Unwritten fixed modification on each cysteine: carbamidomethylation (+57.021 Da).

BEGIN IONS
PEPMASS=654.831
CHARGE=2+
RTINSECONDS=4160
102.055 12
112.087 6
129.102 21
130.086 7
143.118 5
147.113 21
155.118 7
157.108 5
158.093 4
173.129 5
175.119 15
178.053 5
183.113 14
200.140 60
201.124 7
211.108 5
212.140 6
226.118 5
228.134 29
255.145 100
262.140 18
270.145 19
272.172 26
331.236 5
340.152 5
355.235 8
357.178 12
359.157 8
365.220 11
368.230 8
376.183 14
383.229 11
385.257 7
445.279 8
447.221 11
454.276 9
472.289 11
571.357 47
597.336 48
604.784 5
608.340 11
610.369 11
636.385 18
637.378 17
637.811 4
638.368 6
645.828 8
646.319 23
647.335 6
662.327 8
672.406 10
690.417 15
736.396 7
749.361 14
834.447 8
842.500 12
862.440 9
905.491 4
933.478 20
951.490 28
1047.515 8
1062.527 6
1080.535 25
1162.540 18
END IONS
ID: RGETFASLANDK
Reliability: very high, 99%
Other candidates: nothing close
Chemical formula: C55H89N17O20; Monoisotopic mass: 1307.6470 Da; Species: Saccharomyces cerevisiae; Precursor neutral mass: 1307.647 Da; Stretches of unproven order: R1-A6
Fragment ions: y1 at 147.113, y2 at 262.140, y3 at 376.183, y4 at 447.221, y6 at 647.335, b6 at 662.327, b7 at 749.361, b8 at 862.440, b9 at 933.478, b10 at 1047.515, b11 at 1162.540, y1-H2O at 129.102, y1-NH3 at 130.086, y3-NH3 at 359.157, a8 at 834.447, a9 at 905.491, p-H2O^2 at 645.828, p-NH3^2 at 646.319, immonium E at 102.055, immonium R-NH3 at 112.087

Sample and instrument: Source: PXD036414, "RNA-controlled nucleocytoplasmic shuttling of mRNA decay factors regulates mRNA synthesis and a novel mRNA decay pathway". Biological source: Saccharomyces cerevisiae. Enzyme: trypsin. Precursors were fragmented using HCD; instrument: Q Exactive.